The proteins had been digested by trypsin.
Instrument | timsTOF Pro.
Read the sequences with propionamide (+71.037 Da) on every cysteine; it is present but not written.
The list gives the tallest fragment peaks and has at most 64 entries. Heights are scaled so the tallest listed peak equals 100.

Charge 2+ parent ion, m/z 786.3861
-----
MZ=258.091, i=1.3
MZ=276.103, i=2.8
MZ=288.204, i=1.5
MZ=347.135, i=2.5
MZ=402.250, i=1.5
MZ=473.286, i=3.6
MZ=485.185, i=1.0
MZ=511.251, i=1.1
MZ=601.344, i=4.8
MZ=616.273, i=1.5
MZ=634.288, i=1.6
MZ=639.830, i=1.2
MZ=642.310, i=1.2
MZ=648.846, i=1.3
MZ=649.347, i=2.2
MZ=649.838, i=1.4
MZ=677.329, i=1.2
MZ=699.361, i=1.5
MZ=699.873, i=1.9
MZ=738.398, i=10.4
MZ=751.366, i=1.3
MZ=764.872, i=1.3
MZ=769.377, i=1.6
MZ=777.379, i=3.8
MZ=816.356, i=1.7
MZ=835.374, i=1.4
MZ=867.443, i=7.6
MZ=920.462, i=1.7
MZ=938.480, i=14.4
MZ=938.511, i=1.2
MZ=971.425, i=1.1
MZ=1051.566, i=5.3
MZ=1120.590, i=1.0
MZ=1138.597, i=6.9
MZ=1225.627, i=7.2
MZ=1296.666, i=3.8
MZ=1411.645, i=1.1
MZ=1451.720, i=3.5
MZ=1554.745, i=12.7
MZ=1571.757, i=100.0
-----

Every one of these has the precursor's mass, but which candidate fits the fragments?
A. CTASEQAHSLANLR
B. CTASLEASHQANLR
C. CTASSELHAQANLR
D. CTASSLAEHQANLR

D, namely CTASSLAEHQANLR. Count of matched b and y ions: 10 for A, 13 for B, 13 for C and 16 for D.

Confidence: firm
Interpreted peaks:
- 288.204: y2
- 402.250: y3
- 473.286: y4
- 601.344: y5
- 738.398: y6
- 867.443: y7
- 938.480: y8
- 1051.566: y9
- 1138.597: y10
- 1225.627: y11
- 1296.666: y12
- 699.361: y13++
- 276.103: b2
- 347.135: b3
- 634.288: b6
- 971.425: b9
- 920.462: y8-H2O
- 1120.590: y10-H2O
- 639.830: y12-H2O++
- 258.091: b2-H2O
- 616.273: b6-H2O
- 816.356: b8-H2O
- 777.379: prec-H2O++
- 1571.757: prec